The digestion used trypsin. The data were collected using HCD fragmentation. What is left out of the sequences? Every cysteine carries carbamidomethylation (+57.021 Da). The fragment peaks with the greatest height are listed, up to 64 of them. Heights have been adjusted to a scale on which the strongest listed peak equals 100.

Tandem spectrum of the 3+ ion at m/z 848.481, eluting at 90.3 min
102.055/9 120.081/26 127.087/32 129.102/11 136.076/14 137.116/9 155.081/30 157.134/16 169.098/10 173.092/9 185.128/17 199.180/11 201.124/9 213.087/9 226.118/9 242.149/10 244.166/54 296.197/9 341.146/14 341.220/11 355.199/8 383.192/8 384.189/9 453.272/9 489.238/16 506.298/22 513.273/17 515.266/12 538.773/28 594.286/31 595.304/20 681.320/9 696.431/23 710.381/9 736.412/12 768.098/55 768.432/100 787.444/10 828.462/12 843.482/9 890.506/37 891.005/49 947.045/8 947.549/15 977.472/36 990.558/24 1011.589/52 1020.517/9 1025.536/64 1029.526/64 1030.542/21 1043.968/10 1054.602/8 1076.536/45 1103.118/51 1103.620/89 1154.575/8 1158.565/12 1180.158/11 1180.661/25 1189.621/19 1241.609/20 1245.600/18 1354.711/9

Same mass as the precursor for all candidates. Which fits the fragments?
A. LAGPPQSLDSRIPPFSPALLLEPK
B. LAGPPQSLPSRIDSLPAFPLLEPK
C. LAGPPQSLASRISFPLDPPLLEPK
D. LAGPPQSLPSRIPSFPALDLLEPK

LAGPPQSLPSRIDSLPAFPLLEPK, labeled B. b and y ions matched in the spectrum: 9 for A, 13 for B, 10 for C and 9 for D.

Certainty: 99%
Peak labels:
102.06	E immonium
120.08	F immonium
129.10	y1-H2O
157.13	a2
185.13	b2
226.12	int AGP
242.15	b3
244.17	y2
355.20	y3-H2O
453.27	int PLLE
506.30	y9++
696.43	y6
710.38	b14++
768.10	y21+++
768.43	y21+++ isotope
890.51	y16++
891.01	y16++ isotope
947.05	y17++
947.55	y17++ isotope
990.56	y18++
1011.59	y9
1054.60	y19++
1103.12	y20++
1103.62	y20++ isotope
1180.16	y22++
1180.66	y22++ isotope